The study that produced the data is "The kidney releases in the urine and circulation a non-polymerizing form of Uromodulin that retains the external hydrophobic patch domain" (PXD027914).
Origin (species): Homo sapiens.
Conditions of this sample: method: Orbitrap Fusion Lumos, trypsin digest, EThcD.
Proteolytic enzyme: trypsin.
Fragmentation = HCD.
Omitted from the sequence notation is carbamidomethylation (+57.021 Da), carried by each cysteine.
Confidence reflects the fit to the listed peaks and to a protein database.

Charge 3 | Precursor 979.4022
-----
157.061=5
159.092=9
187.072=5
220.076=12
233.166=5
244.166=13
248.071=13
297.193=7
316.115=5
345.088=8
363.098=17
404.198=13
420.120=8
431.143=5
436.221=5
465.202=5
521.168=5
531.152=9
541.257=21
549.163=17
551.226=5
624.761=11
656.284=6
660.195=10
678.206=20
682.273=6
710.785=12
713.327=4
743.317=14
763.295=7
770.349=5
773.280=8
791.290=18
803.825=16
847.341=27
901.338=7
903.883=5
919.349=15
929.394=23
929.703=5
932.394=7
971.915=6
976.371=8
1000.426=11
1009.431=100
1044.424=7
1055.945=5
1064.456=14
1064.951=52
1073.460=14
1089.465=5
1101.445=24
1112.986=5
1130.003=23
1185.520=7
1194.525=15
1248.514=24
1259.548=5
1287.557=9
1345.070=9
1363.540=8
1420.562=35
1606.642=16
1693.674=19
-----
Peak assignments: 244.166 = y2 +PK, 404.198 = y3 +C, 541.257 = y4 +H, 656.284 = y5 +D, 743.317 = y6 +S, 929.394 = y7 +W, 465.202 = y7++, 1044.424 = y8 +D, 1101.445 = y9 +G, 551.226 = y9++, 1248.514 = y10 +F, 624.761 = y10++, 1363.540 = y11 +D, 682.273 = y11++, 1420.562 = y12 +G, 710.785 = y12++, 1606.642 = y13 +W, 803.825 = y13++, 1693.674 = y14 +S, 847.341 = y14++, 903.883 = y15++ +L, 932.394 = y16++ +G, 1009.431 = y18++ +GP, 1073.460 = y19++ +Q, 1130.003 = y20++ +L, 1194.525 = y21++ +E, 1287.557 = y23++ +GE, 1345.070 = y24++ +D, 248.071 = b2 +CS, 363.098 = b3 +D, 420.120 = b4 +G, 549.163 = b5 +E, 678.206 = b6 +E, 791.290 = b7 +L, 919.349 = b8 +Q, 976.371 = b9 +G, 971.915 = y17-H2O++, 1000.426 = y18-H2O++, 1064.456 = y19-H2O++, 1064.951 = y19-NH3++, 1185.520 = y21-H2O++, 345.088 = b3-H2O, 531.152 = b5-H2O, 660.195 = b6-H2O, 773.280 = b7-H2O, 901.338 = b8-H2O, 220.076 = a2, 521.168 = a5, 763.295 = a7, 187.072 = int(GE), 316.115 = int(GEE), 431.143 = int(DGEE), 159.092 = immonium W
Sequences that fit:
1) CSDGEELQGPGLSWGDFGDWSDHCPK: firm, 99%
Modifications: only the fixed ones
Calculated mass: 2935.1814 Da
Precursor mass error: +1.2 ppm
Intensity explained: 93%
Observed mass: 2935.185 Da
Residues whose order the peaks leave open: C1-S2, P25-K26